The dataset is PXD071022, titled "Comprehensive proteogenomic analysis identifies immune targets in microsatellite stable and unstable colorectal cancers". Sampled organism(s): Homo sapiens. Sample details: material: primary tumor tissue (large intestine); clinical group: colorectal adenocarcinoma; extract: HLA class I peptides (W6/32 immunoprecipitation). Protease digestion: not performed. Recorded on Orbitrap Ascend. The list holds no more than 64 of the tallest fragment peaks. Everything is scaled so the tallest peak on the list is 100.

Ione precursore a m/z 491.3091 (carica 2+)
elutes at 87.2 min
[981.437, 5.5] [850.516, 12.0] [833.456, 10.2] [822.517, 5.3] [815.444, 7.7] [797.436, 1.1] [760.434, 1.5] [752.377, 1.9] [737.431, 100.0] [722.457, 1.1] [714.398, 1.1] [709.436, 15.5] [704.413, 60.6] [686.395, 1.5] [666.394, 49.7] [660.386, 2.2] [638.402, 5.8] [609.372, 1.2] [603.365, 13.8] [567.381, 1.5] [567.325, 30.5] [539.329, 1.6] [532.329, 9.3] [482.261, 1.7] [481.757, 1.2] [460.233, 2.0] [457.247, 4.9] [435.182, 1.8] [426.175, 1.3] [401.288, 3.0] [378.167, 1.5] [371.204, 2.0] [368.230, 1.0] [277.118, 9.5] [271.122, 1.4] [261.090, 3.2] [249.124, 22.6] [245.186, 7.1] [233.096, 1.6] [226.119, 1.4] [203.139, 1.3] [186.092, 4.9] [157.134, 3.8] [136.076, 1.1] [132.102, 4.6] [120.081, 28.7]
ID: RDVPVVAIL (firm, 99%)
Modifications: none
Molecular formula: C45H80N12O12
Monoisotopic mass: 980.6019 Da
Explained intensity: 52%
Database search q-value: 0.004
Taxon: Homo sapiens
What each peak is: 132.10 [y1 +L], 245.19 [y2 +I], 371.20 [b3 +RDV], 567.33 [b5 +PV], 666.39 [b6 +V], 737.43 [b7 +A], 850.52 [b8 +I], 226.12 [b4-17^2], 539.33 [a5], 638.40 [a6], 709.44 [a7], 822.52 [a8]
Further peaks fit a co-eluting peptide: FETAMRLL (2+), giving 277.12 [b2], 378.17 [b3], 401.29 [y3], 532.33 [y4], 603.37 [y5], 704.41 [y6], 833.46 [y7]